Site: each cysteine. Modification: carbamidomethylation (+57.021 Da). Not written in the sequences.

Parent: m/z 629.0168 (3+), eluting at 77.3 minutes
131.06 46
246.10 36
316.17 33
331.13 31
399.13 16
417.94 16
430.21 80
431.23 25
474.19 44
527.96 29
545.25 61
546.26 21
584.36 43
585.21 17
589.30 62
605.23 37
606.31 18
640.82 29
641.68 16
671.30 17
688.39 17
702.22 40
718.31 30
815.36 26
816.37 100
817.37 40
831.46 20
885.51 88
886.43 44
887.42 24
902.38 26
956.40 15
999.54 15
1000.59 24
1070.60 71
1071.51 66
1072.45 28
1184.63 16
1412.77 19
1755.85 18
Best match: VDVMIIQAIALLDDLDK (99%)
Precursor error: +0.4 ppm
Explained intensity: 62%
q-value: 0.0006
Protein's organism: Saccharomyces cerevisiae
Fragment annotation: 605.23 (y5), 718.31 (y6 +L), 831.46 (y7 +L), 902.38 (y8 +A), 131.06 (z1 +K), 246.10 (z2 +D), 474.19 (z4 +DL), 589.30 (z5 +D), 702.22 (z6 +L), 815.36 (z7 +L), 999.54 (z9 +IA), 1070.60 (z10 +A), 885.51 (z16^2), 671.30 (b6), 527.96 (b10^2), 640.82 (b12^2 +LL), 331.13 (c3 +VDV), 688.39 (c6 +MII), 816.37 (c7 +Q), 887.42 (c8 +A), 1000.59 (c9 +I), 1184.63 (c11 +AL), 1412.77 (c13 +LD), 1755.85 (c16 +DLD)

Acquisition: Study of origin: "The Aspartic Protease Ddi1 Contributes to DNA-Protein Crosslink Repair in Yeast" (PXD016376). Species of origin: Saccharomyces cerevisiae. Conditions of this sample: material: chromatin fraction. Proteolysis: trypsin. Tandem mass spectra were obtained on Orbitrap Fusion by means of EThcD fragmentation. Fragments were measured at unit resolution, so match them within 0.5 m/z.